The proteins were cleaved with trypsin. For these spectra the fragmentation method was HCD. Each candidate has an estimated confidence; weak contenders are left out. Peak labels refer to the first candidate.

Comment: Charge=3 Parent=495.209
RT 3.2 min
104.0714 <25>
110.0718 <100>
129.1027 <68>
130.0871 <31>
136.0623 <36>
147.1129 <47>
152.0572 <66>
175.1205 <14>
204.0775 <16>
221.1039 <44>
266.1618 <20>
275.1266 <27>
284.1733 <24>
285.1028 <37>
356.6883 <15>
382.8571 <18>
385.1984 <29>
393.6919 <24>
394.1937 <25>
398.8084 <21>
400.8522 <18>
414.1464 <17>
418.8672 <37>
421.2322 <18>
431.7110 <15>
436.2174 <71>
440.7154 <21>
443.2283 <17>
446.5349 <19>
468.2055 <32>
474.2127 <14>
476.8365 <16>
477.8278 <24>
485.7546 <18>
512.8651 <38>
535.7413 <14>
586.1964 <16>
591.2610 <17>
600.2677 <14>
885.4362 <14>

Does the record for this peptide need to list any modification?
Yes. Modification entry: oxidation on M1.

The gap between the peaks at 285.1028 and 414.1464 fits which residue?
Gap: 129.0436 | Match: glutamate (E) | Residue mass: 129.0426

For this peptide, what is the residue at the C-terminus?
Residue: lysine (K).

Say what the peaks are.
110.0718 Imm-H; 129.1027 y1-H2O; 130.0871 y1-NH3; 147.1129 y1; 221.1039 b2-CH4SO; 266.1618 y2-H2O; 284.1733 y2; 285.1028 b2; 356.6883 y6^2; 385.1984 y7^2; 414.1464 b3; 421.2322 y3; 440.7154 y8-H2O^2; 535.7413 y10^2; 586.1964 b5; 591.2610 y11-H2O^2; 600.2677 y11^2

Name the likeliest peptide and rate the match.
M[Oxidation]HEGDEGPGHHHK (98%)